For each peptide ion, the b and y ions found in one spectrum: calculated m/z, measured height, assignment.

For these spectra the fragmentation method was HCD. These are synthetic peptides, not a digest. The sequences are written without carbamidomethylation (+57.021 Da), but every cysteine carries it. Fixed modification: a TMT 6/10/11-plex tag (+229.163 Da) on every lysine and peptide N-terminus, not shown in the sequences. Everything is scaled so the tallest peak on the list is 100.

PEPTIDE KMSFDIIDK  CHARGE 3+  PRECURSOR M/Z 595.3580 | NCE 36
294.218;4.0 b1++
359.738;4.0 b2++
376.276;26.0 y1
403.254;9.0 b3++
476.788;4.0 b4++
491.303;14.0 y2
533.803;7.0 y7++
534.302;100.0 b5++
587.428;1.0 b1
590.844;22.0 b6++
604.387;15.0 y3
647.386;10.0 b7++
704.899;18.0 b8++
717.471;17.0 y4
718.469;4.0 b2
832.498;5.0 y5
979.566;2.0 y6
1066.598;3.0 y7
1067.596;7.0 b5
1180.680;3.0 b6
1197.639;3.0 y8
1408.791;1.0 b8

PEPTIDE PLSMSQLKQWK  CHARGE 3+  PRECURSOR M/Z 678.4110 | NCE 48
327.223;11.0 b1
376.276;100.0 y1
440.307;58.0 b2
524.339;5.0 y4++
527.339;67.0 b3
562.355;62.0 y2
658.380;31.0 b4
690.414;28.0 y3
736.439;5.0 b9++
745.412;37.0 b5
873.470;34.0 b6
986.554;14.0 b7
1047.672;6.0 y4
1160.756;3.0 y5

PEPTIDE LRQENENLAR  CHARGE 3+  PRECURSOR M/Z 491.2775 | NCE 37
175.119;49.0 y1
246.156;11.0 y2
250.181;11.0 b2++
314.211;3.0 b3++
343.254;8.0 b1
359.240;9.0 y3
378.732;10.0 b4++
435.753;9.0 b5++
473.283;20.0 y4
499.355;7.0 b2
500.275;30.0 b6++
557.296;100.0 b7++
565.289;3.0 y9++
602.326;13.0 y5
613.838;27.0 b8++
649.357;20.0 b9++
716.369;16.0 y6
756.457;1.0 b4
845.411;8.0 y7
870.500;1.0 b5
973.470;8.0 y8
999.542;2.0 b6
1113.585;9.0 b7

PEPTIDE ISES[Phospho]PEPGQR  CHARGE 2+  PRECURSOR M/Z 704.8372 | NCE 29
175.119;21.0 y1
343.254;14.0 b1
430.286;4.0 b2
457.252;100.0 y4
559.329;14.0 b3
683.347;93.0 y6
726.327;5.0 b4
952.423;30.0 b6
1066.420;4.0 y9
1234.555;3.0 b9

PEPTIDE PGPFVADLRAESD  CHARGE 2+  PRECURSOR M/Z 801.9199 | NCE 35
134.045;2.0 y1
221.077;5.0 y2
327.223;1.0 b1
384.244;14.0 b2
577.258;2.0 y5
591.845;9.0 b9++
627.364;2.0 b10++
628.366;10.0 b4
690.342;100.0 y6
691.885;7.0 b11++
727.434;13.0 b5
735.401;6.0 b12++
798.471;9.0 b6
805.369;3.0 y7
876.406;4.0 y8
913.498;66.0 b7
975.474;1.0 y9
1026.582;3.0 b8
1219.595;7.0 y11
1276.617;5.0 y12

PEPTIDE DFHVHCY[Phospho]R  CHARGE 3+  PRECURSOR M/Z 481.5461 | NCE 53
175.119;25.0 y1
345.197;100.0 b1
358.123;4.0 y4++
418.149;7.0 y2
492.266;27.0 b2
578.179;17.0 y3
629.324;7.0 b3
715.238;4.0 y4
814.307;1.0 y5

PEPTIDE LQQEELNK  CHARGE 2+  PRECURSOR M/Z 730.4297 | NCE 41
343.254;100.0 b1
376.276;91.0 y1
471.313;77.0 b2
490.319;56.0 y2
599.371;46.0 b3
603.403;61.0 y3
728.414;61.0 b4
732.445;32.0 y4
857.457;80.0 b5
861.488;34.0 y5
970.541;30.0 b6
989.547;26.0 y6
1084.584;21.0 b7
1117.605;22.0 y7